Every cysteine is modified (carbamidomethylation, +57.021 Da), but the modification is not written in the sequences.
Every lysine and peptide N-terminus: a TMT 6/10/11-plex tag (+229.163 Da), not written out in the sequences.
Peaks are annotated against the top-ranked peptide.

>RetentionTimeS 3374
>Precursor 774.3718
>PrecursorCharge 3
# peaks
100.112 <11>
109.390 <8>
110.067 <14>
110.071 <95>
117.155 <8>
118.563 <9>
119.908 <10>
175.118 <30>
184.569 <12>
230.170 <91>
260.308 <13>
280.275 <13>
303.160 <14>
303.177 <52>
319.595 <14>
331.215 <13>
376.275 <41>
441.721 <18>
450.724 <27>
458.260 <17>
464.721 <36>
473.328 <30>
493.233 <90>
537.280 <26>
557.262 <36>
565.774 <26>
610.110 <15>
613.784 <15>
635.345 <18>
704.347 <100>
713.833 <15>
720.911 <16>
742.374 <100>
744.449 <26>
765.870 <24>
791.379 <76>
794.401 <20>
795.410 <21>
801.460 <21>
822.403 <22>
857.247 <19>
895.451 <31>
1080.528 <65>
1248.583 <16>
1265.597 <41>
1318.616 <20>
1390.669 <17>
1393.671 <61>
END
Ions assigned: y1 175.118; y6 794.401; y7 895.451; y9 1080.528; y11 1265.597; y13 1393.671; y14^2 765.870; b4 704.347; b5 791.379; b6^2 464.721; b7^2 493.233; b9^2 557.262; b12^2 713.833; y11-NH3 1248.583; immonium H 110.071; whole tag 230.170
Peptide candidates: {"VMEDSHGAGQGQTEELTFR": "secure, 99%"}
Mods: only the fixed ones
Explained intensity: 55%
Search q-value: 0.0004
Source protein: Fibulin 2 (FBLN2, A0ABI7XDU6)
Residues: 273-291
Precursor neutral mass: 2320.094 Da
Stretches of unproven order: V1-D4, G11-Q12, E14-F18

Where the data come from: The biological source of the sample is Felis catus. Recorded for this sample: material: kidney cortex. The digesting enzyme was trypsin. Tandem mass spectra were obtained on Orbitrap Fusion Lumos.